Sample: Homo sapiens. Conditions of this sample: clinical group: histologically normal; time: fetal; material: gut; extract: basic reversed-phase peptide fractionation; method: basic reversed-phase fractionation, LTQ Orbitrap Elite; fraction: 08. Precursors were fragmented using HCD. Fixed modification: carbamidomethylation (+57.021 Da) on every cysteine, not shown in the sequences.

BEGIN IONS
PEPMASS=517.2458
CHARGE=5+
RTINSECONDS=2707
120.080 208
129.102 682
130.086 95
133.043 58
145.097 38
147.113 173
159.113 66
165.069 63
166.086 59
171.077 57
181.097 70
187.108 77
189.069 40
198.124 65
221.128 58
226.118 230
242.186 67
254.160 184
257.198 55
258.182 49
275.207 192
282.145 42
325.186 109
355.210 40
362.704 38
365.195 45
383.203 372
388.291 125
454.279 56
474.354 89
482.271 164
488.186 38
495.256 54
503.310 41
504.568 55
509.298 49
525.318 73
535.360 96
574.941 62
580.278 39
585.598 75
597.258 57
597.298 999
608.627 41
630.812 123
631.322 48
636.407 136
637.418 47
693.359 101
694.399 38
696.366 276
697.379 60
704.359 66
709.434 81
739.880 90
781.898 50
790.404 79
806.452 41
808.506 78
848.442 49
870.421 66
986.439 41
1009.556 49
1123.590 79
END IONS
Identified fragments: 147.113: y1; 275.207: y2; 388.291: y3; 535.360: y4; 636.407: y5; 630.812: y10++; 254.160: b2; 383.203: b3; 482.271: b4; 597.298: b5; 696.366: b6; 129.102: y1-H2O; 130.086: y1-NH3; 257.198: y2-H2O; 258.182: y2-NH3; 365.195: b3-H2O; 355.210: a3; 454.279: a4; 242.186: int. LK; 120.080: immonium F; 133.043: immonium C(cam)
Candidates:
1) RPEVDVM[Oxidation]CTAFHDNEETFLKK (99%)
PTMs: oxidation on M7
Elemental formula: C111H172N30O37S2
Monoisotopic mass: 2581.1941 Da
Share of listed intensity explained: 60%
Bond coverage: 11 of 20
From protein: Albumin (ALB, P02768)
Residues: 141-161
Measured neutral mass: 2581.193 Da
Order not shown by the fragments: R1-P2, M7-F11, H12-E16